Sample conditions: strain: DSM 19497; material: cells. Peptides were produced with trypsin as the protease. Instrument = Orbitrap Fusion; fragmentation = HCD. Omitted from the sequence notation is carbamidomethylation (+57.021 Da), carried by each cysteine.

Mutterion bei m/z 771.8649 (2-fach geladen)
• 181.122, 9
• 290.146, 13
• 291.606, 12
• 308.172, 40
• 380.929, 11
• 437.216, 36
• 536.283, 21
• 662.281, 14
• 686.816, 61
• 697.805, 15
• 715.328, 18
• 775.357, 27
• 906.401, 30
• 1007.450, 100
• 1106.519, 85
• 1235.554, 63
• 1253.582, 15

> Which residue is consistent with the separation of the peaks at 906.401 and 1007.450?
The separation is 101.049, consistent with threonine (T) at residue mass 101.048.

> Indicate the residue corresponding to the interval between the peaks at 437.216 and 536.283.
Difference 99.067, in line with valine (V) (residue mass 99.068).

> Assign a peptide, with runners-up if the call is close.
LGHEVTMLEQDDR
Conf.: 0.99
Could also be: none

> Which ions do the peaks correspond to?
y2+: 290.146
b3+: 308.172
b4+: 437.216
b5+: 536.283
y5+: 662.281
y11++: 686.816
y12++: 715.328
y6+: 775.357
y7+: 906.401
y8+: 1007.450
y9+: 1106.519
y10+: 1235.554
b11+: 1253.582

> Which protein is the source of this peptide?
Protoporphyrinogen oxidase (hemY, A0A0D8FXA6), residues 22 to 34.